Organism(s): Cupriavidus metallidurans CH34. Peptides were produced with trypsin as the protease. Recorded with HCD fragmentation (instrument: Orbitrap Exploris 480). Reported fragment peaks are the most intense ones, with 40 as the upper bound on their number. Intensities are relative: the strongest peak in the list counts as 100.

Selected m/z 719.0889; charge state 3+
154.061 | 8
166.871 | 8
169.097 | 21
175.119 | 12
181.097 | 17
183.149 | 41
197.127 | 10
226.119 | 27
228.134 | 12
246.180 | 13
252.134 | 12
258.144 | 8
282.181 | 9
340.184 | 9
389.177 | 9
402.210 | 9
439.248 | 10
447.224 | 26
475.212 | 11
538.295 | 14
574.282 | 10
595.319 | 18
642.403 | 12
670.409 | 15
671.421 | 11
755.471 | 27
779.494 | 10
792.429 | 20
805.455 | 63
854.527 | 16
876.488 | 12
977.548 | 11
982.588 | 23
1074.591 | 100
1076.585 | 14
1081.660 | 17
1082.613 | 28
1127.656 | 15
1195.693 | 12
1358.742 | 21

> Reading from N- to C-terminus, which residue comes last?
Arginine (R)

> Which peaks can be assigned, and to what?
175.119 is y1 +R; 538.295 is y4 +IYS; 595.319 is y5 +G; 805.455 is y7 +PI; 876.488 is y8 +A; 977.548 is y9 +T; 1074.591 is y10 +P; 755.471 is b7; 854.527 is b8 +V; 982.588 is b9 +Q; 1081.660 is b10 +V; 169.097 is int AP; 197.127 is int VP; 228.134 is int VQ; 282.181 is int API

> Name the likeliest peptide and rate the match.
1. KLALSEIVQVPTAPIGIYSR: near certain

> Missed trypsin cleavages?
Missed after K1; count 1.

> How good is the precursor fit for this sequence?
The m/z calculates to 719.0877, so the error is +1.7 ppm.

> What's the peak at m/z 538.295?
m/z 538.295: y4, the last 4 residues (IYSR), charge 1+.